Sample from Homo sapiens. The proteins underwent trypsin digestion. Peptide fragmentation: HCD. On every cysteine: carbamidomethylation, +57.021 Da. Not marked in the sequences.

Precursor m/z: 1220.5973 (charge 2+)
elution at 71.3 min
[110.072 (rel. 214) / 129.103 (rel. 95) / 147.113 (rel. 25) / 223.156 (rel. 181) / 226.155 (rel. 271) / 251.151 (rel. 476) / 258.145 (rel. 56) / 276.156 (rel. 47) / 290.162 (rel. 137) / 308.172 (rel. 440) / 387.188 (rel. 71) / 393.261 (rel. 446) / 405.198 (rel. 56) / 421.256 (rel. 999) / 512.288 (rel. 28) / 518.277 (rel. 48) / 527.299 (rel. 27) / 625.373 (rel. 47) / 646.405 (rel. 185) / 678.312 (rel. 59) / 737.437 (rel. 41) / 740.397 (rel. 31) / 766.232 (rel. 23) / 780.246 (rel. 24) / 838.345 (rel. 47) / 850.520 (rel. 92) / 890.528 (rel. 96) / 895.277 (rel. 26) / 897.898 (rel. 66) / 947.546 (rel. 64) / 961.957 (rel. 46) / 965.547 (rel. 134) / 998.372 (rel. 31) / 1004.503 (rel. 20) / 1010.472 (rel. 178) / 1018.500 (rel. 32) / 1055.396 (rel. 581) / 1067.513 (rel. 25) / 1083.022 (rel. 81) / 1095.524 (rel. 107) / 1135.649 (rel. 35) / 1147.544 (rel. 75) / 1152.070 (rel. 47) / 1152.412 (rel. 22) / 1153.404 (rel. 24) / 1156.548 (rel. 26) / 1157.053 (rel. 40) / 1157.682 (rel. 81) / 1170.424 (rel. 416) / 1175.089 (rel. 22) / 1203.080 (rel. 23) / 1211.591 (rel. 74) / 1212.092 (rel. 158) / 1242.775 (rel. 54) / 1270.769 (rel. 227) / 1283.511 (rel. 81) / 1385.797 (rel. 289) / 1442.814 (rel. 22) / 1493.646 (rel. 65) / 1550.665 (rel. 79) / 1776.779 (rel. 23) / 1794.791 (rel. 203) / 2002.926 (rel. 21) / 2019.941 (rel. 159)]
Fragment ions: 147.11 y1 | 276.16 y2 | 405.20 y3 | 678.31 y5 | 838.35 y6 | 998.37 y7 | 1055.40 y8 | 1170.42 y9 | 1283.51 y10 | 1493.65 y12 | 1550.67 y13 | 1794.79 y15 | 897.90 y15^2 | 2019.94 y17 | 1010.47 y17^2 | 1095.52 y19^2 | 1152.07 y20^2 | 251.15 b2 | 308.17 b3 | 421.26 b4 | 646.41 b6 | 890.53 b8 | 947.55 b9 | 1157.68 b11 | 1270.77 b12 | 1385.80 b13 | 1442.81 b14 | 961.96 b17^2 | 1018.50 b18^2 | 1083.02 b19^2 | 1147.54 b20^2 | 129.10 y1-H2O | 258.15 y2-H2O | 387.19 y3-H2O | 1152.41 y9-H2O | 1153.40 y9-NH3 | 1776.78 y15-H2O | 2002.93 y17-NH3 | 290.16 b3-H2O | 223.16 a2 | 393.26 a4 | 1242.78 a12 | 1211.59 precursor-H2O^2 | 1212.09 precursor-NH3^2 | 226.16 internal PK | 512.29 internal PFGPI | 527.30 internal PKPFG | 625.37 internal PFGPII | 110.07 H immonium
Candidate: HLGIPKPFGPIIN[+0.9840]GCCCLEEK
How sure: almost certain
PTMs: deamidation on N13 | Formula: C107H170N28O31S3 | Mass error: +2.1 ppm | From protein: Protein-arginine deiminase type-3 (PADI3, Q9ULW8) | Organism: Homo sapiens | Precursor neutral mass: 2439.180 Da | Residues whose order the peaks leave open: P5-K6, P7-F8, P10-I11